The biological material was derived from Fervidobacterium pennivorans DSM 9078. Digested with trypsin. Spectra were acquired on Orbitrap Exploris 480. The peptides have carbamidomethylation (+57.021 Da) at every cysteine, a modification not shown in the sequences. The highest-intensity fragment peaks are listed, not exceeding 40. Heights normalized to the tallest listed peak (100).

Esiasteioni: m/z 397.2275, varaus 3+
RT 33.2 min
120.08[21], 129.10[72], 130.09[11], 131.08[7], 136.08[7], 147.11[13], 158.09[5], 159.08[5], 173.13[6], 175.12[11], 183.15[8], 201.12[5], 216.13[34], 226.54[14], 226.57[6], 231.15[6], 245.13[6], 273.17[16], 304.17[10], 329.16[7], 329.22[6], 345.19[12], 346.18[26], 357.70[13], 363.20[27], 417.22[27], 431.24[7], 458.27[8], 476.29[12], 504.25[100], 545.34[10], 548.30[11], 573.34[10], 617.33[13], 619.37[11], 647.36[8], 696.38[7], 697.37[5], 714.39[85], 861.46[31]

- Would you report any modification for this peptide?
  Negative.

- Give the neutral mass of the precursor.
  Using (m/z − 1.00728) × 3, the mass is 1188.661 Da.

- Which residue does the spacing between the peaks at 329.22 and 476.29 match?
  The match is phenylalanine (F): gap 147.07, residue mass 147.07.

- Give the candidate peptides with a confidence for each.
  ISKFPLSANGR
Assignment confidence: high

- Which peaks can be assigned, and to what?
  y(1) 175.12 | y(3) 346.18 | y(4) 417.22 | y(5) 504.25 | y(6) 617.33 | y(7) 714.39 | y(7)++ 357.70 | y(8) 861.46 | y(8)++ 431.24 | b(2) 201.12 | b(3) 329.22 | b(4) 476.29 | b(5) 573.34 | y(1)-NH3 158.09 | y(3)-NH3 329.16 | y(7)-H2O 696.38 | b(4)-H2O 458.27 | a(2) 173.13 | a(5) 545.34 | int SA-CO 131.08 | int SA 159.08 | int SK 216.13 | int FP 245.13 | int SKF-H2O 345.19 | int SKF 363.20 | imm F 120.08

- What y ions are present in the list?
  y1, y3, y4, y5, y6, y7 and y8.

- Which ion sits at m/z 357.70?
  It is y(7)++ at m/z 357.70: the last 7 residues (PLSANGR), charge 2+.